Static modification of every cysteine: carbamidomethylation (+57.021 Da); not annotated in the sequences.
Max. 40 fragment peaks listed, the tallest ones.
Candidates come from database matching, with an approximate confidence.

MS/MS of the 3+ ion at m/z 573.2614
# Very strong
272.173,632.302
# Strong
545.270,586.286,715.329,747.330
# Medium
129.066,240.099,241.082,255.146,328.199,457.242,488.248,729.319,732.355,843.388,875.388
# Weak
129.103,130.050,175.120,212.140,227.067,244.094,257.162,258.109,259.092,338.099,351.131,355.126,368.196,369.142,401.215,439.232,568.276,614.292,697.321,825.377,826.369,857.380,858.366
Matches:
- KGAAEEEQQDSGSEPR [near certain]
Molecular formula: C67H108N22O31
Calculated mass: 1716.7551 Da
Backbone bonds with an ion: 13 of 15
From protein: Probable ATP-dependent RNA helicase DDX41 (DDX41, Q9UJV9)
Location: 56-71
Protein's organism: Homo sapiens
Neutral mass: 1716.762 Da
Order not shown by the fragments: K1-A3
Fragment ions: 272.173 is y2, 632.302 is y6, 545.270 is y5, 747.330 is y7, 715.329 is b7, 586.286 is b6, 457.242 is b5, 240.099 is internal EQ-H2O, 843.388 is b8, 328.199 is b4, 488.248 is y4, 255.146 is y2-NH3, 729.319 is y7-H2O, 875.388 is y8, 241.082 is internal EE-H2O, 129.066 is internal GA, 858.366 is y8-NH3, 175.120 is y1, 568.276 is b6-H2O, 697.321 is b7-H2O, 439.232 is b5-H2O, 401.215 is y3, 257.162 is b3, 244.094 is internal QD, 825.377 is b8-H2O, 258.109 is internal EQ, 259.092 is internal EE, 857.380 is y8-H2O, 614.292 is y6-H2O

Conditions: Taxonomy: Homo sapiens. Digestion: trypsin. These are HCD spectra.